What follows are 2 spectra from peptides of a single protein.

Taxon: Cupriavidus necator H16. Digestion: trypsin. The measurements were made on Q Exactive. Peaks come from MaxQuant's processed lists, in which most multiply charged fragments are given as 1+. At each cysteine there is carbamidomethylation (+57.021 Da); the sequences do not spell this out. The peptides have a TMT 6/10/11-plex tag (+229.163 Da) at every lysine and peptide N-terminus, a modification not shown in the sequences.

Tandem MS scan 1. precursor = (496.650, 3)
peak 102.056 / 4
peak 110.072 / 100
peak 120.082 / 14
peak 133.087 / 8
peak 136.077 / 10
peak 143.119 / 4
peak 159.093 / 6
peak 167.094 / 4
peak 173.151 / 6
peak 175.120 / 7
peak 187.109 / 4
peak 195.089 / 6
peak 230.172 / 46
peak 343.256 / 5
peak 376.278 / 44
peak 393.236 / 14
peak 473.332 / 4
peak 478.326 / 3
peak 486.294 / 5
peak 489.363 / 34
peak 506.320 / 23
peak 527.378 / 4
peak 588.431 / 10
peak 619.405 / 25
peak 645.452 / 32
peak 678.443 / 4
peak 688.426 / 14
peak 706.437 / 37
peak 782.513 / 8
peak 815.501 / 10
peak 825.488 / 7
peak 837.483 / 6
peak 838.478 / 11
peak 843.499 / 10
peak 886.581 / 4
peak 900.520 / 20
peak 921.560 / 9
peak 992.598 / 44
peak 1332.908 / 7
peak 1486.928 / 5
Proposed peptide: YLLSHGVLK
Match probability: 99%
Peak assignments:
110.072: imm. H
230.172: tag ion
376.278: y1
706.437: b4
489.363: y2
645.452: y4
619.405: b3
506.320: b2
900.520: b6
393.236: b1
688.426: b4-H2O
588.431: y3
843.499: b5
136.077: imm. Y
815.501: a5
782.513: y5
825.488: b5-H2O
195.089: internal HG
678.443: a4
167.094: internal HG-CO
478.326: a2

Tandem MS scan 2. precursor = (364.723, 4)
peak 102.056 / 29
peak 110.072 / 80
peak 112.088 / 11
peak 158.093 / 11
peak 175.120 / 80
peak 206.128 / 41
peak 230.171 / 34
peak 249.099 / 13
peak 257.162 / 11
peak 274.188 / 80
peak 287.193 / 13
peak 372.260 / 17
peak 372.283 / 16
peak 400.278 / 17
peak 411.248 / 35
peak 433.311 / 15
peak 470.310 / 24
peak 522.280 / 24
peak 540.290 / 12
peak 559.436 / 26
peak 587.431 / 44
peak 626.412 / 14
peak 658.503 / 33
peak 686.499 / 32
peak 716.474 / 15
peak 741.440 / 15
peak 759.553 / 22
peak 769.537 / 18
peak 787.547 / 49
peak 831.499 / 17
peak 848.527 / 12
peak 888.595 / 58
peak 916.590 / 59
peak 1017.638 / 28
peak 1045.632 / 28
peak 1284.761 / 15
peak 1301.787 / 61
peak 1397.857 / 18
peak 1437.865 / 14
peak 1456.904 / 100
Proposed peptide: KVTEEHVR
Match probability: 99%
Peak assignments:
274.188: y2
110.072: imm. H
175.120: y1
916.590: b4
888.595: a4
787.547: b3
587.431: b1
206.128: y3^2+
411.248: y3
230.171: tag ion
658.503: a2
686.499: b2
102.056: imm. E
1017.638: a5
1045.632: b5
559.436: a1
522.280: y4-H2O
759.553: a3
769.537: b3-H2O
540.290: y4
257.162: y2-NH3
158.093: y1-NH3
112.088: imm. R-NH3

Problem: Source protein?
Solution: Aconitate hydratase (acnA, Q0K8F1).

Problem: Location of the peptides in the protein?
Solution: KVTEEHVR (58-65), YLLSHGVLK (694-702).

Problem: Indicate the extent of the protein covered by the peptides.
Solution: That is 17 of 901 residues, so 2%.